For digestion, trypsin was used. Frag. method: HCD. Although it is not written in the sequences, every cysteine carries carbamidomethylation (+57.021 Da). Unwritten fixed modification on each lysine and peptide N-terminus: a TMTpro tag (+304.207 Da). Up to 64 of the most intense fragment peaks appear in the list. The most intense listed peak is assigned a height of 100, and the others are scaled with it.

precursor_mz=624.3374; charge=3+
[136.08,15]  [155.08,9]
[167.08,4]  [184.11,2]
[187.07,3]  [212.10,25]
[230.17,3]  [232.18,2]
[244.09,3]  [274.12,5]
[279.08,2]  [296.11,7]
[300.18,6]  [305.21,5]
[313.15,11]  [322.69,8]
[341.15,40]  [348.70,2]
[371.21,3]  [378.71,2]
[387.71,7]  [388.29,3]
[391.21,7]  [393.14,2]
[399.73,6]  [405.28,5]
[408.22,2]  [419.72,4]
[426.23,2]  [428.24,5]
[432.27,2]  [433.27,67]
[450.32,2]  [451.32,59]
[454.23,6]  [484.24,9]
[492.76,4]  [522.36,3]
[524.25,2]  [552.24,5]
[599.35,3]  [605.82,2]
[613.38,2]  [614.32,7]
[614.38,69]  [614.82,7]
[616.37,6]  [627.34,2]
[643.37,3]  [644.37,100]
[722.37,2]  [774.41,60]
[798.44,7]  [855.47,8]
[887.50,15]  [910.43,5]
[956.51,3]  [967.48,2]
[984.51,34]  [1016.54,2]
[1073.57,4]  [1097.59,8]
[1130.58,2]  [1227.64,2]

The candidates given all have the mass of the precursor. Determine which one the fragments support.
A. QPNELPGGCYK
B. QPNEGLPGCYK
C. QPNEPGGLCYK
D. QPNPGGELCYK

Which one? D, QPNPGGELCYK.

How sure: 99%
Identified fragments:
| m/z | ion |
|---|---|
| 136.08 | immonium Y |
| 155.08 | internal PG |
| 184.11 | internal PN-28 |
| 187.07 | internal GE |
| 212.10 | internal PN |
| 244.09 | internal GGE |
| 274.12 | internal LC |
| 305.21 | intact tag |
| 341.15 | internal PGGE |
| 387.71 | y3^2+ |
| 405.28 | a1 |
| 433.27 | b1 |
| 451.32 | y1 |
| 454.23 | internal PGGEL |
| 552.24 | internal PNPGGE |
| 614.32 | y8^2+ |
| 614.38 | y2 |
| 614.82 | y8^2+ isotope |
| 616.37 | a3 |
| 627.34 | b3-17 |
| 644.37 | b3 |
| 774.41 | y3 |
| 798.44 | b5 |
| 855.47 | b6 |
| 887.50 | y4 |
| 956.51 | a7 |
| 967.48 | b7-17 |
| 984.51 | b7 |
| 1016.54 | y5 |
| 1073.57 | y6 |
| 1097.59 | b8 |
| 1130.58 | y7 |
| 1227.64 | y8 |